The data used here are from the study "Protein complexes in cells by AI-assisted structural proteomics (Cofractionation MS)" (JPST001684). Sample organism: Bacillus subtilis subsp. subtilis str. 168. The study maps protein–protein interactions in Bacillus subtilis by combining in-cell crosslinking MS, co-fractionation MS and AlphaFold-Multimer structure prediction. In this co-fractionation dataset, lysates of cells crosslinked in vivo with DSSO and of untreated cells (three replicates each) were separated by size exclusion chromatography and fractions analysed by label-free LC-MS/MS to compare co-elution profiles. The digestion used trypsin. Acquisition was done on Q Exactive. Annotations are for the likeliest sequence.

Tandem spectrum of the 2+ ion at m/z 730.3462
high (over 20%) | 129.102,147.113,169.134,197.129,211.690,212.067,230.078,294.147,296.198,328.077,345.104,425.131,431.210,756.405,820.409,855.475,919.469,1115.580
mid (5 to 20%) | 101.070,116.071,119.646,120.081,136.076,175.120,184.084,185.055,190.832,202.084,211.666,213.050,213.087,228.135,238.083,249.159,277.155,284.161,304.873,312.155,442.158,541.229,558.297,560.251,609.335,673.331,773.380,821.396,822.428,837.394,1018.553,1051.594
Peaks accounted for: 147.113 y1 +K, 294.147 y2 +M[Oxidation], 431.210 y3 +H, 560.251 y4 +E, 673.331 y5 +L, 820.409 y6 +F, 919.469 y7 +V, 1018.553 y8 +V, 1115.580 y9 +P, 558.297 y9(2+), 230.078 b2 +DN, 345.104 b3 +D, 442.158 b4 +P, 541.229 b5 +V, 129.102 y1-H2O, 609.335 y5-CH4SO, 756.405 y6-CH4SO, 855.475 y7-CH4SO, 1051.594 y9-CH4SO, 212.067 b2-H2O, 213.050 b2-NH3, 328.077 b3-NH3, 425.131 b4-NH3, 202.084 a2, 169.134 int(PV-CO), 197.129 int(PV), 213.087 int(DP), 296.198 int(PVV), 312.155 int(DPV), 120.081 imm F
Sequences that fit:
1. DNDPVVFLEHM[Oxidation]K (99%)
Modifications: oxidation on M11 | Chemical formula: C64H98N16O21S | Calculated mass: 1458.6813 Da | Mass error: -2.4 ppm | Cleavages seen: 10 of 11 | Protein: Pyruvate dehydrogenase E1 component subunit beta (pdhB, P21882) | Neutral mass: 1458.678 Da | Order not shown by the fragments: D1-N2